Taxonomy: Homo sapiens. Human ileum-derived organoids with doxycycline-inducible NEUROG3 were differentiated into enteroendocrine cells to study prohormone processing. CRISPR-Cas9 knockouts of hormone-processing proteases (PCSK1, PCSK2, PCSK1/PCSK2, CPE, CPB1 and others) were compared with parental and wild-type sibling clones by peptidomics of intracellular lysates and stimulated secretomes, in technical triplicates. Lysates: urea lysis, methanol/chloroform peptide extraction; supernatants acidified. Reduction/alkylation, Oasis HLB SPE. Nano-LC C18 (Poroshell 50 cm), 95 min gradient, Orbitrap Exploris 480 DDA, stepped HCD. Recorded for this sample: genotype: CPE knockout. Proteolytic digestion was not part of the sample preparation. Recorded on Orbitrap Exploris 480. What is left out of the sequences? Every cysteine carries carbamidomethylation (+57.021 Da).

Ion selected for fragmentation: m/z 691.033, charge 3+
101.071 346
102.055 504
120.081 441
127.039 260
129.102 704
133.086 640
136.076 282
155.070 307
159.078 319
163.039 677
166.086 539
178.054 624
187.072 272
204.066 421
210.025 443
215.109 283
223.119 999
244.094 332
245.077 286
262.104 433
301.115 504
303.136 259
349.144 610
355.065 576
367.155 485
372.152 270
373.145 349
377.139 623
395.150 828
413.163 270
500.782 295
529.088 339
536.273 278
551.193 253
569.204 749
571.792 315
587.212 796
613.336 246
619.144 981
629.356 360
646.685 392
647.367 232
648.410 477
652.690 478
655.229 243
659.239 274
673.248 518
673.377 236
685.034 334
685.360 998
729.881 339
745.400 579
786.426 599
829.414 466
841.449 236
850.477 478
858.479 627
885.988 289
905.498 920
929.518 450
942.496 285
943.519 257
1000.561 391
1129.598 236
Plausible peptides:
* DANAKLSELEAALQRAKQD | 99%
Mods: none
Elemental formula: C86H147N27O32
Explained intensity: 42%
Bond coverage: 14 of 18
Protein match: Keratin, type II cytoskeletal 8 (KRT8, P05787)
Residues: 348-366
Protein's organism: Homo sapiens
Order taken from the database: S7-E8, Q14-A16, Q18-D19
Explained peaks:
101.071 346 immonium Q
102.055 504 immonium E
120.081 441 unassigned
127.039 260 unassigned
129.102 704 unassigned
133.086 640 unassigned
136.076 282 unassigned
155.070 307 unassigned
159.078 319 a2
163.039 677 unassigned
166.086 539 unassigned
178.054 624 unassigned
187.072 272 b2
204.066 421 unassigned
210.025 443 unassigned
215.109 283 unassigned
223.119 999 unassigned
244.094 332 y2-H2O
245.077 286 y2-NH3
262.104 433 y2
301.115 504 b3
303.136 259 unassigned
349.144 610 unassigned
355.065 576 unassigned
367.155 485 unassigned
372.152 270 b4
373.145 349 unassigned
377.139 623 unassigned
395.150 828 unassigned
413.163 270 unassigned
500.782 295 y9++
529.088 339 unassigned
536.273 278 b10++
551.193 253 unassigned
569.204 749 unassigned
571.792 315 b11++
587.212 796 unassigned
613.336 246 b6
619.144 981 unassigned
629.356 360 unassigned
646.685 392 unassigned
647.367 232 unassigned
648.410 477 unassigned
652.690 478 y18+++
655.229 243 unassigned
659.239 274 unassigned
673.248 518 unassigned
673.377 236 unassigned
685.034 334 parent-H2O+++
685.360 998 parent-NH3+++
729.881 339 y13++
745.400 579 y6
786.426 599 y14++
829.414 466 b8
841.449 236 b16++
850.477 478 y15++
858.479 627 y7
885.988 289 y16++
905.498 920 b17++
929.518 450 y8
942.496 285 b9
943.519 257 unassigned
1000.561 391 y9
1129.598 236 y10